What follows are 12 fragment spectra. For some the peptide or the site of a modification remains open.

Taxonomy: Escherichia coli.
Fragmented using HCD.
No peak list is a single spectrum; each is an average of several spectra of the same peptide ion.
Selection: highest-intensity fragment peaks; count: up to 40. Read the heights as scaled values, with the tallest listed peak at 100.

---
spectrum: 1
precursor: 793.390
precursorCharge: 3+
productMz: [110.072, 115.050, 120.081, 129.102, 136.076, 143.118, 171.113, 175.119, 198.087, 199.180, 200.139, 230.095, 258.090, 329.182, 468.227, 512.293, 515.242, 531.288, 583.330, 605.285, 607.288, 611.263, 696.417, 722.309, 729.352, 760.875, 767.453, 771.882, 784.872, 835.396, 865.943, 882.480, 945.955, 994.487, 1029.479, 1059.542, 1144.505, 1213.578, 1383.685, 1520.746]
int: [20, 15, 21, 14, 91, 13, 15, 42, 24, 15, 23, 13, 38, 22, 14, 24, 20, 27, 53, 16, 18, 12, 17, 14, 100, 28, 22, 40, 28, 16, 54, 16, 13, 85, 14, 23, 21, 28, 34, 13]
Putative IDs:
1. [Carbamyl]-ALYPC[Carbamidomethyl]PLHGISEDDAIASIHR: confident, 99%
Fragment annotation:
110.072  immonium H
115.050  b1
136.076  immonium Y
143.118  internal GI-CO
171.113  internal GI
175.119  y1
200.139  a2
230.095  internal PC[Carbamidomethyl]-CO
258.090  internal PC[Carbamidomethyl]
468.227  internal PC[Carbamidomethyl]PL
512.293  y4
583.330  y5
605.285  internal PC[Carbamidomethyl]PLH
607.288  y11++
696.417  y6
760.875  y14++
767.453  y7
865.943  y16++
882.480  y8
945.955  y17++
994.487  y18++
1213.578  y11
1383.685  y13
1520.746  y14

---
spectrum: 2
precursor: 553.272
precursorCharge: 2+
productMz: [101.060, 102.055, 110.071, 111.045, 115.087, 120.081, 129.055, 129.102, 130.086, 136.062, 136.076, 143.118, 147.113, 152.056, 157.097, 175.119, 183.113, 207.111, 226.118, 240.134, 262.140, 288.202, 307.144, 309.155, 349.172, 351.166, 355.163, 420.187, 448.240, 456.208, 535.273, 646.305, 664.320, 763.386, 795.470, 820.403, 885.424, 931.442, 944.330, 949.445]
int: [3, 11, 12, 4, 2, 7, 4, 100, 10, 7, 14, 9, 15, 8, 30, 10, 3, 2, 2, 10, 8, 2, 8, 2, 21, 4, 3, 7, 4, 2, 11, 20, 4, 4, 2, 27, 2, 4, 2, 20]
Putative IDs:
1. GVEGVT[Formyl]SVSDK: fairly confident, 90%
2. GVEGVTS[Formyl]VSDK: doubtful, 10%
Fragment annotation (first sequence):
102.055  immonium E
129.102  a2
130.086  y1-NH3
147.113  y1
157.097  b2
262.140  y2
349.172  y3
448.240  y4
535.273  y5
646.305  y6-H2O
664.320  y6
763.386  y7
820.403  y8
931.442  y9-H2O
949.445  y9

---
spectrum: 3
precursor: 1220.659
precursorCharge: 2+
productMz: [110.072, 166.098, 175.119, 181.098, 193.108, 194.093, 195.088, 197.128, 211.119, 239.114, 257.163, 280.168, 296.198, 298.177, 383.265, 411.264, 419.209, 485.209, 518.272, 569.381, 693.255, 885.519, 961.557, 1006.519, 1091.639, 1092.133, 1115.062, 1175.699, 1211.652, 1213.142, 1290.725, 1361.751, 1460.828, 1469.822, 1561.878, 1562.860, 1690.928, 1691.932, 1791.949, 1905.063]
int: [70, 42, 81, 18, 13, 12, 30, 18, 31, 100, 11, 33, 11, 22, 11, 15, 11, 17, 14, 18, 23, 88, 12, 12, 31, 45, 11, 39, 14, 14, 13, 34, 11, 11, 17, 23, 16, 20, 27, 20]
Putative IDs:
1. HTPTVLTETVADTLMALVLSTAR: confident, 99%
Fragment annotation:
110.072  immonium H
175.119  y1
211.119  a2
239.114  b2
280.168  internal PTV-H2O
298.177  internal PTV
411.264  internal PTVL
419.209  b4-H2O
518.272  b5-H2O
961.557  y9
1175.699  y11
1211.652  prec-H2O++
1290.725  y12
1361.751  y13
1460.828  y14
1561.878  y15
1562.860  y15 M+1
1690.928  y16
1691.932  y16 M+1
1791.949  y17
1905.063  y18

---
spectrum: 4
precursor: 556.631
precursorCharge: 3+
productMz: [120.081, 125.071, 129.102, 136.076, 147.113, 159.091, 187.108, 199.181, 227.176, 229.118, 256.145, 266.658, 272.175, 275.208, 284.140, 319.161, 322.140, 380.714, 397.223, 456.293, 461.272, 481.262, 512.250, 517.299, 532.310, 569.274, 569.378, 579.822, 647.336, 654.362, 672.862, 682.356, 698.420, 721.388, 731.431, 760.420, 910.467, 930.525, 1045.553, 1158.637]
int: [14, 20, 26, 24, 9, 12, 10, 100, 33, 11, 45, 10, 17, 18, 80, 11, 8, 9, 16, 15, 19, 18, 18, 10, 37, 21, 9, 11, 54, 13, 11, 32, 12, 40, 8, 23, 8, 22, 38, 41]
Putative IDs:
1. SAYYPFLQELALPR: fairly confident, 90%
Fragment annotation:
120.081  immonium F
136.076  immonium Y
272.175  y2
322.140  b3
456.293  y4
569.378  y5
698.420  y6

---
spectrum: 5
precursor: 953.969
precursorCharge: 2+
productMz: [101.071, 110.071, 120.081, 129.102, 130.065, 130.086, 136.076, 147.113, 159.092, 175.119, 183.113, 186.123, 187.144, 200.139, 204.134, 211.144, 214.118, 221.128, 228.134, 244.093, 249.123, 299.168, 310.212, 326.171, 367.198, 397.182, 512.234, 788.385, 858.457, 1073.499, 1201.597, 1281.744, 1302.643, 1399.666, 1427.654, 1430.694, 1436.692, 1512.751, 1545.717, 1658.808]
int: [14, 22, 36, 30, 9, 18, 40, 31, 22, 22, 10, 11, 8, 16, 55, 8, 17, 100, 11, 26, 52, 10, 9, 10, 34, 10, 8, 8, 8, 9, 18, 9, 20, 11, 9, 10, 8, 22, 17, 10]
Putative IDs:
1. TFLDQTGGLWASGALYGK with a sodium ion in place of a proton (+21.982 Da); the site is not settled: fairly confident, 90%
Fragment annotation:
101.071  immonium Q
120.081  immonium F
136.076  immonium Y
159.092  immonium W
221.128  a2
228.134  internal GGL
244.093  internal DQ
249.123  b2
788.385  y8
1201.597  y12
1302.643  y13
1430.694  y14
1545.717  y15
1658.808  y16

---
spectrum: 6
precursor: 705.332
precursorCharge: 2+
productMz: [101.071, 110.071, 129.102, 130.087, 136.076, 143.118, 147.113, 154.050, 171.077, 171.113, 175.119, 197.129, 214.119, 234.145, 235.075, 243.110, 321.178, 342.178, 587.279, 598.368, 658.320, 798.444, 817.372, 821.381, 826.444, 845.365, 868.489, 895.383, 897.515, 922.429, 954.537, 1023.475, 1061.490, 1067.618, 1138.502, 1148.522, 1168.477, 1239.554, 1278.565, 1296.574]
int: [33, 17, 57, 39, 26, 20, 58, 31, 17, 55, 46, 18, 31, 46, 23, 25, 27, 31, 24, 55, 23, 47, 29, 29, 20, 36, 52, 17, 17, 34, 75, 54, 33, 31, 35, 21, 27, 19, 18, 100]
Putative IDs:
1. IGTDTTYAPFSSK with a sodium ion in place of a proton (+21.982 Da) (unlocalised): confident, 99%
Fragment annotation:
136.076  immonium Y
143.118  a2
171.113  b2
587.279  y5
658.320  y6
821.381  y7
922.429  y8
1023.475  y9
1138.502  y10
1239.554  y11
1278.565  y12-H2O
1296.574  y12

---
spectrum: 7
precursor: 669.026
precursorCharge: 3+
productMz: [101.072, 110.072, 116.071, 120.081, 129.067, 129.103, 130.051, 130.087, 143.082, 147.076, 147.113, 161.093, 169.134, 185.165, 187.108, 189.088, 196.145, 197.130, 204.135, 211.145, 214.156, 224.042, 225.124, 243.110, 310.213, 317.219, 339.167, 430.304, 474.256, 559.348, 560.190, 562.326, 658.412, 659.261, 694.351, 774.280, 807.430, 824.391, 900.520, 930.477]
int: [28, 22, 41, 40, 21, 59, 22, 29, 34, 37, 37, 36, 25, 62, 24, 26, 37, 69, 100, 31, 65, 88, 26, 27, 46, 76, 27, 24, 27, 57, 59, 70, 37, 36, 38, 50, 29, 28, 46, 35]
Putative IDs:
1. MERQYRQLNQVEILGK: tentative, 55%
2. M[Oxidation]ERQFRQLNQVEILGK: doubtful, 35%
Fragment annotation (first sequence):
101.072  immonium Q
129.103  y1-H2O
130.087  y1-NH3
147.113  y1
187.108  y2-NH3
204.135  y2
317.219  y3
430.304  y4
559.348  y5
562.326  y10-H2O++
658.412  y6
900.520  y8

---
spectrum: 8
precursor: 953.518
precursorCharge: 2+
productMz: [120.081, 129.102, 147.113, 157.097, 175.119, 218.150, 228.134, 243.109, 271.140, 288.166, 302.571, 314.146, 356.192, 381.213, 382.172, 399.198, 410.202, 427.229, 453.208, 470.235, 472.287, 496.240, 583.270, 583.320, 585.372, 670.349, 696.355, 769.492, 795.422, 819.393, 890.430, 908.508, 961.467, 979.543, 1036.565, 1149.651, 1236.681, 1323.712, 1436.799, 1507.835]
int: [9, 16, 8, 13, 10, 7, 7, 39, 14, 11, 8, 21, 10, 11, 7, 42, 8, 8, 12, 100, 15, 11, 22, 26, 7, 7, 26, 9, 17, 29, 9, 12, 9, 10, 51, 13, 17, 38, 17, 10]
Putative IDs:
1. [Carbamyl]-INQALSSIGALVLSDYAK: confident, 99%
Fragment annotation:
129.102  a1
147.113  y1
157.097  b1
218.150  y2
243.109  internal NQ
271.140  b2
314.146  internal NQA
381.213  y3
382.172  b3-NH3
399.198  b3
427.229  internal NQAL
453.208  b4-NH3
470.235  b4
496.240  y4
583.270  y5
583.320  b5
670.349  b6
696.355  y6
795.422  y7
908.508  y8
979.543  y9
1036.565  y10
1149.651  y11
1236.681  y12
1436.799  y14
1507.835  y15

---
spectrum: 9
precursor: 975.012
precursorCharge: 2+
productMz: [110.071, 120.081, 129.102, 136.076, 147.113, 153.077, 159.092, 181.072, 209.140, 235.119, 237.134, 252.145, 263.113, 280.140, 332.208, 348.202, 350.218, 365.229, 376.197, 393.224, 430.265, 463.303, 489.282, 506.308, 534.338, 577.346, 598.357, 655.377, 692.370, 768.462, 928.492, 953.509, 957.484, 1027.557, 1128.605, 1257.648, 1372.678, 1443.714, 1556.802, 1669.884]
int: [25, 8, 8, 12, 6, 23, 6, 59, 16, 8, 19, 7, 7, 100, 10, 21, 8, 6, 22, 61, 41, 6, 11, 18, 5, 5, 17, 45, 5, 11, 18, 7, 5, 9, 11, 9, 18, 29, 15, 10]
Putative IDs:
1. [Carbamyl]-HVLLADETVC[Carbamidomethyl]IGPAPSVK: confident, 99%
Fragment annotation:
110.071  immonium H
129.102  y1-H2O
147.113  y1
153.077  a1
181.072  b1
252.145  a2
280.140  b2
365.229  a3
393.224  b3
430.265  y4
506.308  b4
577.346  b5
598.357  y6
655.377  y7
692.370  b6
768.462  y8
928.492  y9
1027.557  y10
1128.605  y11
1257.648  y12
1372.678  y13
1443.714  y14
1556.802  y15
1669.884  y16

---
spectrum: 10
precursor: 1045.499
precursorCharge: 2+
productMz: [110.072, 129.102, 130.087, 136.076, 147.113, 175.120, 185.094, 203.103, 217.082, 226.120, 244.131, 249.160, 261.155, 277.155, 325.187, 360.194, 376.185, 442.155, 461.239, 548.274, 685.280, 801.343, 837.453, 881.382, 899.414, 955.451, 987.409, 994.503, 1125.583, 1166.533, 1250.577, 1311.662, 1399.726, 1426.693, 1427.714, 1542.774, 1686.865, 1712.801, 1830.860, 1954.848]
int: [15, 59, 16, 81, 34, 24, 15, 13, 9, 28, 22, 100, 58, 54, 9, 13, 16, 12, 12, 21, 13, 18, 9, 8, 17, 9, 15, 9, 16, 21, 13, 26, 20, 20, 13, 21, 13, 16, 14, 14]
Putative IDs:
1. LYTTNADGELITIDTADNK plus a sodium ion in place of a proton (+21.982 Da), site not determined: confident, 99%
Fragment annotation:
129.102  y1-H2O
130.087  y1-NH3
136.076  immonium Y
147.113  y1
185.094  internal TT-H2O
203.103  internal TT
217.082  internal DT
244.131  y2-NH3
249.160  a2
261.155  y2
277.155  b2
360.194  b3-H2O
376.185  y3
461.239  b4-H2O
548.274  y5
801.343  b7
987.409  b9
1399.726  a13
1426.693  y13
1427.714  b13
1712.801  y16

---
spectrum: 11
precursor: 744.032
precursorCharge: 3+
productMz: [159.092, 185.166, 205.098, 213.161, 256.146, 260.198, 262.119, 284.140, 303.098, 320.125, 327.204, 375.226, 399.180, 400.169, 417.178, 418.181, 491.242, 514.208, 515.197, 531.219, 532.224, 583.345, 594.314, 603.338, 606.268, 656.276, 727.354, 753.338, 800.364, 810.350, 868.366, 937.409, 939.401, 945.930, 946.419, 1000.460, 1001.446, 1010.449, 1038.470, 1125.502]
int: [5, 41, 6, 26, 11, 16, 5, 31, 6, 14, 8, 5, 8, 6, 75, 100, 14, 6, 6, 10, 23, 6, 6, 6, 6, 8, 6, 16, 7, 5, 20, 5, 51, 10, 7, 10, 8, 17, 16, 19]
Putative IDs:
1. SEIVVSKFGGTSVADFDAMNR: fairly confident, 90%
Fragment annotation:
262.119  internal FGG
491.242  y4
606.268  y5
753.338  y6
868.366  y7
939.401  y8
1038.470  y9
1125.502  y10

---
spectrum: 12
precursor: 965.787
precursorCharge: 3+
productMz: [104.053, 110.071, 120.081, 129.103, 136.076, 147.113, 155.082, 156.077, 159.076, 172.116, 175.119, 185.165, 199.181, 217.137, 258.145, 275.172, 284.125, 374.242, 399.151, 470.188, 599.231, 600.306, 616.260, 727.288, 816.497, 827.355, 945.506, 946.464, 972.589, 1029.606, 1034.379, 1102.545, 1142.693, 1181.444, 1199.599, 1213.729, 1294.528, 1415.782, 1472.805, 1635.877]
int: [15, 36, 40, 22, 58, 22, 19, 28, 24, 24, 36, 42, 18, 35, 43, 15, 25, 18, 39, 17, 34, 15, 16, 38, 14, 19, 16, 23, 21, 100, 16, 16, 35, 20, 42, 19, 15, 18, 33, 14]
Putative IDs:
1. MICYGASSHNLC[Carbamidomethyl]FLVPGEDAEQVVQK: tentative, 60%
2. something unlisted: tentative, 40%
Fragment annotation:
104.053  immonium M
110.071  immonium H
120.081  immonium F
129.103  y1-H2O
136.076  immonium Y
147.113  y1
217.137  a2
258.145  y2-NH3
275.172  y2
284.125  internal PGE
374.242  y3
399.151  internal PGED
470.188  internal PGEDA
599.231  internal PGEDAE
600.306  y11++
1102.545  y10
1199.599  y11